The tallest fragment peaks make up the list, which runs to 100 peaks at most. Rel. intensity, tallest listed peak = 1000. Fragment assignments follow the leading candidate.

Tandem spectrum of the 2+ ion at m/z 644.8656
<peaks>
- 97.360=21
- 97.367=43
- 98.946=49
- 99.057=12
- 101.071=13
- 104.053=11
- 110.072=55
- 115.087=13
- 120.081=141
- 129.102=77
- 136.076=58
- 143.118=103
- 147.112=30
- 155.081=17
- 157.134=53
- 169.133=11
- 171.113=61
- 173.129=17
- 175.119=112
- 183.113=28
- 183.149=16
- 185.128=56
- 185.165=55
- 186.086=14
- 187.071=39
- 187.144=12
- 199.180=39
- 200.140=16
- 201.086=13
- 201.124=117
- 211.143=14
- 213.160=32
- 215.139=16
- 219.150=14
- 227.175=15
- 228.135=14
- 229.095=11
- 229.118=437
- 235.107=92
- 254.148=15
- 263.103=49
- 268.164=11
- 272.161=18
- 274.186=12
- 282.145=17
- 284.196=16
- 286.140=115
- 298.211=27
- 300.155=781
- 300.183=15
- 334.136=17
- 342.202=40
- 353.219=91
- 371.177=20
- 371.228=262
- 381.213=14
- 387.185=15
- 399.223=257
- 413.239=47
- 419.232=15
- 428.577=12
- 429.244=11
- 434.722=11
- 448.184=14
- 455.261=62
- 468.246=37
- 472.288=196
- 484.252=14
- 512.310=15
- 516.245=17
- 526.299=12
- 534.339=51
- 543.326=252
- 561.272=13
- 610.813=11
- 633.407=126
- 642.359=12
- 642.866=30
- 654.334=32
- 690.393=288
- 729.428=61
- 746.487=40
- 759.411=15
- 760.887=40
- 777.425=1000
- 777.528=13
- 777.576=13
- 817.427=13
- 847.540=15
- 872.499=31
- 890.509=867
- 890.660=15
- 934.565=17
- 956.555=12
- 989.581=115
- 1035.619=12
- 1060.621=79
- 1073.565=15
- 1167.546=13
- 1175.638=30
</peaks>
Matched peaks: y1 at 175.119; y4 at 472.288; y5 at 543.326; y6 at 690.393; y7 at 777.425; y8 at 890.509; y9 at 989.581; y10 at 1060.621; y11 at 1175.638; b2 at 229.118; b3 at 300.155; b4 at 399.223; b5 at 512.310; y4-NH3 at 455.261; y5-NH3 at 526.299; y7-H2O at 759.411; y8-H2O at 872.499; b3-H2O at 282.145; b4-H2O at 381.213; a2 at 201.124; a3 at 272.161; a4 at 371.228; internal AV-CO at 143.118; internal AV at 171.113; internal PL-CO at 183.149; internal VI-CO at 185.165; internal DA at 187.071; internal PL at 211.143; internal VI at 213.160; internal SF at 235.107; internal AVI at 284.196; internal DAV at 286.140; Imm-F at 120.081
Peptide candidates: {"LDAVISFAPLSR": "almost certain, 99%"}
Modified residues: none; Formula: C59H97N15O17; Share of listed intensity explained: 76%; Bonds covered: 9 of 11; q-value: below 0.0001; Protein match: ATP-dependent Clp protease, ATP-binding subunit clpA (Pden_3812, A1B8N4); Protein positions: 653-664; Species: Paracoccus denitrificans

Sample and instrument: The sample comes from Paracoccus denitrificans SD1. Experimental condition: material: cells. Digestion protease: trypsin. Fragment spectra were generated by HCD and measured on Orbitrap Exploris 480.